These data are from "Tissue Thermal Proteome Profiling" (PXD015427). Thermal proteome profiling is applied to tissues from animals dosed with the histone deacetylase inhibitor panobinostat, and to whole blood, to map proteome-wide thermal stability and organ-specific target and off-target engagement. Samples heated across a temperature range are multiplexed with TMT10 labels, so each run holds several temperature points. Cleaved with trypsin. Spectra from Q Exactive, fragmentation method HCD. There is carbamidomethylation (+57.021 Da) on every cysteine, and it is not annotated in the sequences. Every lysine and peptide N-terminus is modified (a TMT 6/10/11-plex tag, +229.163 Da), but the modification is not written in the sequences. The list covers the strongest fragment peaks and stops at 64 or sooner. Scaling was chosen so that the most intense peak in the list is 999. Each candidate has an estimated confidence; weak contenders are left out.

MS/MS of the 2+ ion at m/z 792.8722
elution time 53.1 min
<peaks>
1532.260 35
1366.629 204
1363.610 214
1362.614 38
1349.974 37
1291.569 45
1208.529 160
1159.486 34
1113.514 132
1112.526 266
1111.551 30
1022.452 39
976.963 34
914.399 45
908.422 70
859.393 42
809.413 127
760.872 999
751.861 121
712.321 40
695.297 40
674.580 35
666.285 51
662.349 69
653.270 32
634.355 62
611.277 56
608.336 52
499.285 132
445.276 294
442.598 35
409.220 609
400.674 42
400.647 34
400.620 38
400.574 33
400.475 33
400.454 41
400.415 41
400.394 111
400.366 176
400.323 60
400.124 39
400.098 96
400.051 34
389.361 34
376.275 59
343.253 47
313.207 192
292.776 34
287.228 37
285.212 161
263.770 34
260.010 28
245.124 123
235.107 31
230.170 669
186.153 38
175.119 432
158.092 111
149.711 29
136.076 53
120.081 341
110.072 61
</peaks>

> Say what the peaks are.
  760.872 precursor-CH4SO++
  230.170 intact tag
  409.220 y3
  175.119 y1
  120.081 immonium F
  1112.526 b7-CH4SO
  1208.529 y9
  499.285 b2-CH4SO
  809.413 b4-CH4SO
  245.124 y2-NH3
  158.092 y1-NH3
  662.349 b3-CH4SO
  611.277 y5
  136.076 immonium Y
  859.393 y7
  695.297 y6-NH3
  712.321 y6
  1022.452 y8

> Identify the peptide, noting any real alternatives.
M[Oxidation]WYFTSDFSR, probability 0.99

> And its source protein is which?
Trimethyllysine dioxygenase, mitochondrial (Tmlhe, Q91ZW6), residues 220 to 229.

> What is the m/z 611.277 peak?
Assignment for m/z 611.277: y5, i.e. the last 5 residues (SDFSR), charge 1+.

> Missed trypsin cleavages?
None were missed.

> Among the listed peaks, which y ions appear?
y1, y3, y5, y6, y7, y8 and y9.